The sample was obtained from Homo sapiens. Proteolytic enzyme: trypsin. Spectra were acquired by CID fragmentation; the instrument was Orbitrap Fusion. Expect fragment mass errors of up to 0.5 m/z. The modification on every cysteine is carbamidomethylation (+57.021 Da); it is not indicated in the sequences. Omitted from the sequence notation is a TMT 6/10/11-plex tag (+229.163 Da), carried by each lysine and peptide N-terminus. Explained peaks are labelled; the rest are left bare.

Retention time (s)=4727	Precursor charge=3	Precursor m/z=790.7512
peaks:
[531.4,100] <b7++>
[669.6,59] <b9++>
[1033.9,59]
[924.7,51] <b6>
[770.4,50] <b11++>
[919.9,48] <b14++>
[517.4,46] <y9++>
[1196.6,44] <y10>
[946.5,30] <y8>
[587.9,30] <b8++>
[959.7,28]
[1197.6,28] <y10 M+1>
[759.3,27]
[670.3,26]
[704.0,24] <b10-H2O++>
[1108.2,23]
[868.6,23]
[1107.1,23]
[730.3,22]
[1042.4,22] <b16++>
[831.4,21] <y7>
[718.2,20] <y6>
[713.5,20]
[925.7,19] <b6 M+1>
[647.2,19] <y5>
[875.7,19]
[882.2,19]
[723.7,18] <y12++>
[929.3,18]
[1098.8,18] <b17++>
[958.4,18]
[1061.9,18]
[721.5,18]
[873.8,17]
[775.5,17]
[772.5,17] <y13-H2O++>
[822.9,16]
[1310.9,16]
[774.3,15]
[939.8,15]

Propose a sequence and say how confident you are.
VLYFGDHLYSDLADLMLR, near certain

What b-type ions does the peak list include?
b6, b7, b8, b9, b11, b14, b16 and b17.